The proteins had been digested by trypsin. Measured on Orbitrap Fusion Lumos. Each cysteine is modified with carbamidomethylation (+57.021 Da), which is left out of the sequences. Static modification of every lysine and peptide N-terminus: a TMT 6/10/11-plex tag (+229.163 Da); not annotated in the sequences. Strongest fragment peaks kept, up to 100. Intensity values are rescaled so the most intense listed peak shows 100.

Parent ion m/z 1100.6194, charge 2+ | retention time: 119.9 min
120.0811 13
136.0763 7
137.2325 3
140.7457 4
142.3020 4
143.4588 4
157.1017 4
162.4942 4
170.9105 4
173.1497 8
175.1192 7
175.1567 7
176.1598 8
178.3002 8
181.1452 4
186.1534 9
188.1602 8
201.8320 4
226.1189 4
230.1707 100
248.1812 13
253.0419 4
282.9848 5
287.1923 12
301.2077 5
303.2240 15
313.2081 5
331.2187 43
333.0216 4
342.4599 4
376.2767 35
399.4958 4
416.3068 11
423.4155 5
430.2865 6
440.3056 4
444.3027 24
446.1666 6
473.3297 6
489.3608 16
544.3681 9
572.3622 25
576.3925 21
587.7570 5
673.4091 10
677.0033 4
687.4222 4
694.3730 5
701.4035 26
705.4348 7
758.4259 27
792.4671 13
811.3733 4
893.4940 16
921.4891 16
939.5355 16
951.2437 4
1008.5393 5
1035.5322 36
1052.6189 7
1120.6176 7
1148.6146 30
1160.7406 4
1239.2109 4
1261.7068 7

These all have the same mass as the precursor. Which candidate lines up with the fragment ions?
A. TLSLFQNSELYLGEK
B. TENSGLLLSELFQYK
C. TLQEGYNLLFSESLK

Option: C; peptide: TLQEGYNLLFSESLK.

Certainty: 99%
Peak assignments:
imm(F): 120.08
imm(Y): 136.08
intact tag: 230.17
a1: 303.22
b1: 331.22
y1: 376.28
a2: 416.31
b2: 444.30
y2: 489.36
a3: 544.37
b3: 572.36
y3: 576.39
a4: 673.41
y4-H2O: 687.42
b4: 701.40
y4: 705.43
b5: 758.43
y5: 792.47
a6: 893.49
b6: 921.49
y6: 939.54
b7: 1035.53
y7: 1052.62
a8: 1120.62
b8: 1148.61
b9: 1261.71